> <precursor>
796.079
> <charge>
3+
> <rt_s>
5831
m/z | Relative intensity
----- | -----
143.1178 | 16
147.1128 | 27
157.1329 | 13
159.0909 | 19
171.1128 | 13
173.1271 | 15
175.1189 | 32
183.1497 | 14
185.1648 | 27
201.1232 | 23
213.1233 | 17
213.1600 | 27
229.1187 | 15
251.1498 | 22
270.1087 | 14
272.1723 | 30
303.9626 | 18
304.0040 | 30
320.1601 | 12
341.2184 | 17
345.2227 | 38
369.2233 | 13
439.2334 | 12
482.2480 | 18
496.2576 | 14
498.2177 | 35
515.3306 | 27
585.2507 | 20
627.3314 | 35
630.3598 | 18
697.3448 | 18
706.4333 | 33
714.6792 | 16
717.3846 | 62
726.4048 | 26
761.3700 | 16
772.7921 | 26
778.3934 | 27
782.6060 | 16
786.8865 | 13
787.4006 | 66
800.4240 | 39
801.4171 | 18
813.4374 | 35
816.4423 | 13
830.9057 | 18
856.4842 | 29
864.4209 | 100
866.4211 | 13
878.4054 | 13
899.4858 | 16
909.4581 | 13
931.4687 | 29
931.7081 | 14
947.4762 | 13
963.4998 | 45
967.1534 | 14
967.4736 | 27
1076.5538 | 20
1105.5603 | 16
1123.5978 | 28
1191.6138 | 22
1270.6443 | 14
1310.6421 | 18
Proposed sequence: LVEEGVVSPGDLDLVM(ox)SDGLGLR
How sure: very strong
Intensity explained: 54%
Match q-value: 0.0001
Source protein: Lambda-crystallin homolog (CRYL1, Q8SPX7)
Protein positions: 212-234
Precursor neutral mass: 2385.215 Da
Stretches of unproven order: L1-V2, E3-V6, P9-L12, G19-L20, G21-L22
What each peak is: 143.1178: internal GL-CO, 171.1128: internal GL, 175.1189: y1, 185.1648: a2, 201.1232: internal VE-CO, 213.1600: b2, 229.1187: internal VE, 270.1087: internal PGD, 341.2184: internal GLGL, 345.2227: y3, 482.2480: y9++, 498.2177: internal PGDLD, 515.3306: y5, 627.3314: b6, 630.3598: y6, 717.3846: y7, 726.4048: b7, 778.3934: y15-H2O++, 787.4006: y15++, 800.4240: y8-CH4SO, 813.4374: b8, 830.9057: y16++, 864.4209: y8, 963.4998: y9, 1191.6138: y11, 1310.6421: b13

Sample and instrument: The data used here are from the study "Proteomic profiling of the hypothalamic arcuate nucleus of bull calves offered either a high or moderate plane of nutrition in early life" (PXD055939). Taxon: Bos taurus. Tissue homogenised with beads, protein extracted and digested with the PreOmics iST kit; peptides in 3% acetonitrile/0.1% formic acid analysed by label-free nanoLC-MS/MS on an M-Class UPLC coupled to a Q Exactive HF-X; MaxQuant/Andromeda search. Conditions of this sample: material: hypothalamic arcuate nucleus. Protease: trypsin. Fragmentation used: HCD.